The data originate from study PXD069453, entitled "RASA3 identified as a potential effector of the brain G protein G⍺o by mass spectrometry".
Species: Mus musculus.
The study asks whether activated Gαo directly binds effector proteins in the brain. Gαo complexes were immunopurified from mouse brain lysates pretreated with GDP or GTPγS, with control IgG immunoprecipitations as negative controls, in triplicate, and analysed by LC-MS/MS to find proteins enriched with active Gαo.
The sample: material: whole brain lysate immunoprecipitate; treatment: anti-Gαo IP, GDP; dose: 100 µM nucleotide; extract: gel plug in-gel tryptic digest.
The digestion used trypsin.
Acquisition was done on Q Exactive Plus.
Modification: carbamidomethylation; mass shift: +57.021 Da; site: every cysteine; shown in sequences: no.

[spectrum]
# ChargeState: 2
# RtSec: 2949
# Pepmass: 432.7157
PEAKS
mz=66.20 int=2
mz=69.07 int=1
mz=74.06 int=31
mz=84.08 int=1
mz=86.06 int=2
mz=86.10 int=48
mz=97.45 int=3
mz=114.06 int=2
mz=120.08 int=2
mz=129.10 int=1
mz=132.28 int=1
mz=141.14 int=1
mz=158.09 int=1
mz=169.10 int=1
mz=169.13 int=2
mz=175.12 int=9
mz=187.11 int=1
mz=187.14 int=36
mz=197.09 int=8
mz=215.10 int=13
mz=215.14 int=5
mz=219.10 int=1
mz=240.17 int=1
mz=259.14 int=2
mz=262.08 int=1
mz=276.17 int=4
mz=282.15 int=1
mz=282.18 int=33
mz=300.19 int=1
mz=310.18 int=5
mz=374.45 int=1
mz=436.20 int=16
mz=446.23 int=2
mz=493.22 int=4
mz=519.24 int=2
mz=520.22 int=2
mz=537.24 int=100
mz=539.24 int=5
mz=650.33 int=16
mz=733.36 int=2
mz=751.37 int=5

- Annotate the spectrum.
  74.06,imm. T
86.06,a1+
86.10,imm. L/I
114.06,b1+
158.09,y1-NH3+
175.12,y1+
187.11,a2+
187.14,int(TI-CO)
197.09,b2-H2O+
215.10,b2+
215.14,int(TI)
259.14,y2-NH3+
262.08,int(TC)
276.17,y2+
300.19,a3+
310.18,b3-H2O+
436.20,y3+
519.24,y4-H2O+
520.22,y4-NH3+
537.24,y4+
650.33,y5+
733.36,y6-H2O+
751.37,y6+

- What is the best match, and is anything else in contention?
  [Acetyl]-ATITCTR
Posterior probability: 0.99